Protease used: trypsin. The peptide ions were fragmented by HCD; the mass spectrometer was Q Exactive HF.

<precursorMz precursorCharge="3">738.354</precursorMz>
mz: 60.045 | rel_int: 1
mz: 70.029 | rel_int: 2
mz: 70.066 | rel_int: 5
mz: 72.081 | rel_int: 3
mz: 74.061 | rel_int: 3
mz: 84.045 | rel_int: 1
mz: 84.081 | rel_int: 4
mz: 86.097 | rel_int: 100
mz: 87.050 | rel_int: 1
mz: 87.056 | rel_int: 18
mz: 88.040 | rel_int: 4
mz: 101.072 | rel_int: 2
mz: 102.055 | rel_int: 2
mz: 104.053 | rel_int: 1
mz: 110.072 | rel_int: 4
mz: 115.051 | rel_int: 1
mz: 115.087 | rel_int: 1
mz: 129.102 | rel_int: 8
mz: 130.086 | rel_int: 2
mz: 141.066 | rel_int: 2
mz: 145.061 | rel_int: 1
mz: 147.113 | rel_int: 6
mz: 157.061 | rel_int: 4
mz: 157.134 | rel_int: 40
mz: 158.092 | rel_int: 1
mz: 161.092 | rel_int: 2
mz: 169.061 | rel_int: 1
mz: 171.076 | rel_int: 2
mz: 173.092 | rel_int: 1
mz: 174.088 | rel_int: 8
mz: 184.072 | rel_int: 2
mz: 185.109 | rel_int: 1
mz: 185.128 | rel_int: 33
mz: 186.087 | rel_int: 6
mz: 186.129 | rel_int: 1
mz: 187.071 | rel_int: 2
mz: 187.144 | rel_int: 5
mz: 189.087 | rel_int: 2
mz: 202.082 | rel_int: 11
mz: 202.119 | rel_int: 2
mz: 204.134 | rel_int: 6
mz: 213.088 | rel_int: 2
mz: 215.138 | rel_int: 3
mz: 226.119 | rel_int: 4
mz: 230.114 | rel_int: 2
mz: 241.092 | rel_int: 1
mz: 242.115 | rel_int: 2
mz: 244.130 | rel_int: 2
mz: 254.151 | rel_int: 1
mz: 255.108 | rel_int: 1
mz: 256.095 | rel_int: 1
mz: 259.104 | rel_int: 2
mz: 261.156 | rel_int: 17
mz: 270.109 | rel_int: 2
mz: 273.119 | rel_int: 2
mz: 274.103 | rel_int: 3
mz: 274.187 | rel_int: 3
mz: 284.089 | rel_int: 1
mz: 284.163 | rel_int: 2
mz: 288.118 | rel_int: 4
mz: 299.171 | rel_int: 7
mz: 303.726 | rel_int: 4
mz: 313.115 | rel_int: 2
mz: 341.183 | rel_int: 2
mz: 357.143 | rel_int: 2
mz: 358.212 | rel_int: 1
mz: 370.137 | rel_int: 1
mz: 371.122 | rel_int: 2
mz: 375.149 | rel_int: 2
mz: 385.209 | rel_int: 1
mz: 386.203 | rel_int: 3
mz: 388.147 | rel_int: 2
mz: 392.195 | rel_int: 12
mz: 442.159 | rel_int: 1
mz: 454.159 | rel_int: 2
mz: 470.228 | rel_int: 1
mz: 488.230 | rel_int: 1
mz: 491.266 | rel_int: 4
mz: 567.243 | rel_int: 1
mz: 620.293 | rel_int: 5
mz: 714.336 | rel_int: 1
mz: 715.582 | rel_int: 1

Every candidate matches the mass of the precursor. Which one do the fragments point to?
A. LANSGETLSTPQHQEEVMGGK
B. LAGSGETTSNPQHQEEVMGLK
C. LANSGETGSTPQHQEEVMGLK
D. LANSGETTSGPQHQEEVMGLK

It's A: LANSGETLSTPQHQEEVMGGK. Counting the matched b and y ions gives 11 for A, 4 for B, 5 for C and 5 for D.

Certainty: 0.99
Assigned peaks:
imm S 60.045
imm P 70.066
imm V 72.081
y1 2+ 74.061
imm E-H2O 84.045
imm K-NH3 84.081
imm L/I 86.097
imm N 87.056
imm Q 101.072
imm E 102.055
imm M 104.053
imm H 110.072
int. GG 115.051
y1-H2O 129.102
y1-NH3 130.086
int. SG 145.061
y1 147.113
a2 157.134
int. AN-CO 158.092
int. ST-CO 161.092
int. GE-H2O 169.061
int. ST-H2O 171.076
int. NS-CO 174.088
int. NS-H2O 184.072
b2 185.128
int. AN 186.087
int. GE 187.071
int. TL-CO 187.144
int. ST 189.087
int. NS 202.082
y2 204.134
int. TL 215.138
int. PQ 226.119
int. NSG-H2O 241.092
y3-NH3 244.130
int. ANS-H2O 255.108
int. SGE-H2O 256.095
int. NSG 259.104
y3 261.156
int. GET-H2O 270.109
int. ANS 273.119
int. SGE 274.103
int. GET 288.118
b3 299.171
a4 358.212
int. SGET 375.149
b4 386.203
int. NSGE 388.147
y4 392.195
y5 491.266
y11 2+ 620.293
y13 2+ 714.336